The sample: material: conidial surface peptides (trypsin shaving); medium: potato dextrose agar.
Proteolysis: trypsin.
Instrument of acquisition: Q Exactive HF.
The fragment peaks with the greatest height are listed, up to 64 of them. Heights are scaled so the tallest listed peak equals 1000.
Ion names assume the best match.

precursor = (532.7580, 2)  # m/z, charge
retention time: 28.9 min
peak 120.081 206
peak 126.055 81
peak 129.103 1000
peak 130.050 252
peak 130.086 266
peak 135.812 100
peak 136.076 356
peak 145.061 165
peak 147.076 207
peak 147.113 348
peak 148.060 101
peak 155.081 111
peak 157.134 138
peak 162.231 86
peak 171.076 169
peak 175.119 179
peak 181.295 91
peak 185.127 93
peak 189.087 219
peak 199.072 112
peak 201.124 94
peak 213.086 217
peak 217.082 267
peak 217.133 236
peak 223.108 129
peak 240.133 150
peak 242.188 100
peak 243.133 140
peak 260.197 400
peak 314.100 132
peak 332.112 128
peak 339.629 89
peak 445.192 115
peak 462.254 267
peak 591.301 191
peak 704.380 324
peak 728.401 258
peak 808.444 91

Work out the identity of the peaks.
129.103 = y(1)-H2O, 260.197 = y(2), 147.113 = y(1), 704.380 = y(6), 462.254 = y(4), 130.086 = y(1)-NH3, 591.301 = y(5), 145.061 = b(2), 314.100 = int(ESD-H2O), 332.112 = int(ESD), 445.192 = int(LESD), 242.188 = y(2)-H2O

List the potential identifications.
GSSELESDIK (99%)

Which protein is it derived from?
Uncharacterized protein (ALT_2511, A0AAN4PEH9, Aspergillus lentulus), residues 73 to 82 (not unique: other genes encoding it, 1).